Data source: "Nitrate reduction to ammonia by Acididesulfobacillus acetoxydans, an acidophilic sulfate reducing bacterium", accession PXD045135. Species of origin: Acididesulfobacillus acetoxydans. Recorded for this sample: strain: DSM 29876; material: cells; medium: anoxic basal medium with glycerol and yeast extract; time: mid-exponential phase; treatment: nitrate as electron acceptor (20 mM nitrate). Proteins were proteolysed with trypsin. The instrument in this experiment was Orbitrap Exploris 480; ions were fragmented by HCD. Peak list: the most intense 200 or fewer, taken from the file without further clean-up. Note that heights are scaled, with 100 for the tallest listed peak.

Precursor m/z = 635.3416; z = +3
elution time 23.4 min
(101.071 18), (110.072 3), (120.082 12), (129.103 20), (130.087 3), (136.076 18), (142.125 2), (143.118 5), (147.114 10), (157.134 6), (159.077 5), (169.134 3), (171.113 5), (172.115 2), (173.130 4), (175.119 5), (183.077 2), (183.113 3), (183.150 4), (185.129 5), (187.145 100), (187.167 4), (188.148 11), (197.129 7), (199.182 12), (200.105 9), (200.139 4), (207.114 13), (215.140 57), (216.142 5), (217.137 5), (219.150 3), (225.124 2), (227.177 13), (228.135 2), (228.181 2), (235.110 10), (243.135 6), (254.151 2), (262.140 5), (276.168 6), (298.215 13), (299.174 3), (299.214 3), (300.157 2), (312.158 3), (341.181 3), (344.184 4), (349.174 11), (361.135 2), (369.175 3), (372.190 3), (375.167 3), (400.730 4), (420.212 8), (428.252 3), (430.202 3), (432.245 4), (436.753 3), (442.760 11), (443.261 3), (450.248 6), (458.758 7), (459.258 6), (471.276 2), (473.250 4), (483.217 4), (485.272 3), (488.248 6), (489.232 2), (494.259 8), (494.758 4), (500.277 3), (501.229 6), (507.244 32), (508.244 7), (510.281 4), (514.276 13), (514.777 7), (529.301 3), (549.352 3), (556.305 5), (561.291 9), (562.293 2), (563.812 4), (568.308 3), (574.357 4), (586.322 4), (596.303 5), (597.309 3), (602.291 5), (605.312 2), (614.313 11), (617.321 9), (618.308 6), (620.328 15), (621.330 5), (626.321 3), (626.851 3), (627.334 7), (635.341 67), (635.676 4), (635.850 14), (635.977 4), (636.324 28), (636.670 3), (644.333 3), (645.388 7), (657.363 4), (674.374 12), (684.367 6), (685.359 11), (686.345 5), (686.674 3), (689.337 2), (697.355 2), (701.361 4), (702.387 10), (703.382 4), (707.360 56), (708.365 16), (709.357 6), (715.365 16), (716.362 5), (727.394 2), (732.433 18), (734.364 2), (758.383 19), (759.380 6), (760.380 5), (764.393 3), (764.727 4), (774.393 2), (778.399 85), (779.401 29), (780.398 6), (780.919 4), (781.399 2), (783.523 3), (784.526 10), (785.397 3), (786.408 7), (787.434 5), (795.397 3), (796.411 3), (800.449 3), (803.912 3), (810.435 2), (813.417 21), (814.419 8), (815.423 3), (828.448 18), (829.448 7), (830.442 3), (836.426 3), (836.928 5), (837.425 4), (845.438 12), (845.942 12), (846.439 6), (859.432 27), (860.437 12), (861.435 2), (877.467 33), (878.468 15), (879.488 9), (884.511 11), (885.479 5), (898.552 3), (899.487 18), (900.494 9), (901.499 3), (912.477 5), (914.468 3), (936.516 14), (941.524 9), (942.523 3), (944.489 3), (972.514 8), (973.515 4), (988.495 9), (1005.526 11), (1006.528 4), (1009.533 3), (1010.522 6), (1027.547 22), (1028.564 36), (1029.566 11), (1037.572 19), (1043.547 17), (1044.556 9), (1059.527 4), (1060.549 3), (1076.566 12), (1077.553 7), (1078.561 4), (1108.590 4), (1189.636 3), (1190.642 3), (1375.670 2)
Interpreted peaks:
immonium Q: 101.071
y1-H2O: 129.103
y1-NH3: 130.087
internal-VA-CO: 143.118
y1: 147.114
internal-AI-CO: 157.134
internal-AS: 159.077
internal-VA: 171.113
internal-AI: 185.129
a2: 187.145
a2 M+1: 188.148
b2-H2O: 197.129
internal-AQ: 200.105
internal-QV-CO: 200.139
b2: 215.140
b2 M+1: 216.142
internal-IE-H2O: 225.124
internal-QV: 228.135
internal-IE: 243.135
y2: 262.140
internal-AQV: 299.174
internal-IEG: 300.157
b3: 344.184
y3: 349.174
internal-SASD: 361.135
internal-GKDA: 372.190
y4: 420.212
internal-IEGK: 428.252
b9++: 450.248
y5-H2O: 489.232
y10-H2O++: 494.259
y10-H2O++ M+1: 494.758
y5: 507.244
y5 M+1: 508.244
b10++: 514.276
b10++ M+1: 514.777
b5: 529.301
b11++: 563.812
y12-H2O++: 586.322
y6: 620.328
y6 M+1: 621.330
b6-H2O: 626.321
p+++: 635.341
p+++ M+1: 635.676
b6: 644.333
b7-H2O: 697.355
y7: 707.360
y7 M+1: 708.365
b7: 715.365
b7 M+1: 716.362
y8: 778.399
y8 M+1: 779.401
y8 M+2: 780.398
y16++: 780.919
y8 M+3: 781.399
b8-H2O: 810.435
b8: 828.448
b8 M+1: 829.448
y17-NH3++: 836.928
y17-NH3++ M+1: 837.425
y17++: 845.438
y17++ M+1: 845.942
y17++ M+2: 846.439
y9: 877.467
y9 M+1: 878.468
b9: 899.487
b9 M+1: 900.494
b9 M+2: 901.499
y10-NH3: 988.495
y10: 1005.526
y10 M+1: 1006.528
b10-H2O: 1009.533
b10-NH3: 1010.522
b10: 1027.547
y11: 1076.566
Proposed sequence: TIEGKDAIAQVASISASDK [0.99]
Intensity explained: 54%
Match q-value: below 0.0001
From protein: Chaperonin GroEL (groEL, A0A8S0XW11)
Protein positions: 136-154
Species: Acididesulfobacillus acetoxydans
Neutral mass: 1903.003 Da
Further peaks fit a co-eluting peptide: YATGFSAATALAK/2 at m/z 636.34, with b2 235.110, y6 574.357, y8 732.433, y10 936.516, y11 1037.572